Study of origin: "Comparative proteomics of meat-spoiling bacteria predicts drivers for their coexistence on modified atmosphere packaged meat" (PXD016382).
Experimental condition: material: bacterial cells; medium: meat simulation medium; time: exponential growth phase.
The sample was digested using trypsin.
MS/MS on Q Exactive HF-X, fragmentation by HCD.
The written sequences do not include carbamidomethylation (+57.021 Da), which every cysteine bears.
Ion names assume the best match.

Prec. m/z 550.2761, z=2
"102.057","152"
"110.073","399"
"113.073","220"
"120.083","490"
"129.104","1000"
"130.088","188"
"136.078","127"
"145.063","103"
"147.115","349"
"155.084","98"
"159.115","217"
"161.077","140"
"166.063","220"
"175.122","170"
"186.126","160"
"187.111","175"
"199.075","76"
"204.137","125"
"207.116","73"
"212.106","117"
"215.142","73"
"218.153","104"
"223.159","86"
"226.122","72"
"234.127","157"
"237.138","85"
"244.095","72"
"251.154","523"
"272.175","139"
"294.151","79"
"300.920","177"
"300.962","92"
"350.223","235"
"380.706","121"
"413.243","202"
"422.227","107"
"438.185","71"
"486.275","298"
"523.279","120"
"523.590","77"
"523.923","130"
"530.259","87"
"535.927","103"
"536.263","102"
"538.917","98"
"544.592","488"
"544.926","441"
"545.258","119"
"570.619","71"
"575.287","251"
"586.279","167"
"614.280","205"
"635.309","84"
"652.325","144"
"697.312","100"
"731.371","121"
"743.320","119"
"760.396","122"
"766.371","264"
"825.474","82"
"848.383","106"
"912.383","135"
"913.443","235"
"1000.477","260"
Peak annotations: 147.115 y1 +K; 422.227 y4 +SST; 523.279 y5 +T; 652.325 y6 +E; 766.371 y7 +N; 913.443 y8 +F; 1000.477 y9 +S; 187.111 b2 +VS; 129.104 y1-H2O; 130.088 y1-NH3; 159.115 a2; 102.057 immonium E; 120.083 immonium F
Proposed sequence: VSFNETSSTK
Posterior probability: 99%
Chemical formula: C46H74N12O19 | Precursor mass error: +16.7 ppm | Bonds covered: 7 of 9 | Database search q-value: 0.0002 | Protein: Ribonuclease R (rnr, A0A5F0MHQ2) | Organism: Carnobacterium divergens